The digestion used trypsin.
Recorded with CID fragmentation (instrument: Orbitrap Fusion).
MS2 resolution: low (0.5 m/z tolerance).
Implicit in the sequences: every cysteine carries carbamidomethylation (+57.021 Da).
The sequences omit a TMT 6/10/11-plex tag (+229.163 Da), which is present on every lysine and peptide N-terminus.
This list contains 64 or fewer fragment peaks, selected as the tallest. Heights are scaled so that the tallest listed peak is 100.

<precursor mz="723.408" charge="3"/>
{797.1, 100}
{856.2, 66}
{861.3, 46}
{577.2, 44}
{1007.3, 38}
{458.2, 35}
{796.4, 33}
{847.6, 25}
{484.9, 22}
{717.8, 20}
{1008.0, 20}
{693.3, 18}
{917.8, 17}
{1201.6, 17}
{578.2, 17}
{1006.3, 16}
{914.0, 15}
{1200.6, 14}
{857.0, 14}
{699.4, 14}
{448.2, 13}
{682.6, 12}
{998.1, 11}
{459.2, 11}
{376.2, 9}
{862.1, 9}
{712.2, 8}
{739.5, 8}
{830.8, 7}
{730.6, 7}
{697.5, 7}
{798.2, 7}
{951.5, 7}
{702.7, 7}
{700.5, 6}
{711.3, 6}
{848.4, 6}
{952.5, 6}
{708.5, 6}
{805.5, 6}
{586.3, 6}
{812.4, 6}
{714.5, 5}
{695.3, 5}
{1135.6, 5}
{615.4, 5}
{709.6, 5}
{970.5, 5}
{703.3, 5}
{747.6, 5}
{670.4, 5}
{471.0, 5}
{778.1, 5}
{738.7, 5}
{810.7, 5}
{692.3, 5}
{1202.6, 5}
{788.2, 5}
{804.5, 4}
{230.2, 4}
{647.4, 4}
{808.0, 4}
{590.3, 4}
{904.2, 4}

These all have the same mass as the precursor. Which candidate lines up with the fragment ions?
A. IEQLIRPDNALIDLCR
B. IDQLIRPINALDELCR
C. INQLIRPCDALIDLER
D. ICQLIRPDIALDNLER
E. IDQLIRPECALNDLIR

B.

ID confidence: 99%
Ions assigned:
mz,ion
448.2,y3
458.2,b2
459.2,b2 13C
577.2,y4
578.2,y4 13C
586.3,b3
682.6,b10(2+)
692.3,y5
699.4,b4
700.5,b4 13C
796.4,b12(2+)
805.5,y6
812.4,b5
856.2,y14(2+)
861.3,b13(2+)
917.8,b14(2+)
951.5,b6-17
1200.6,y10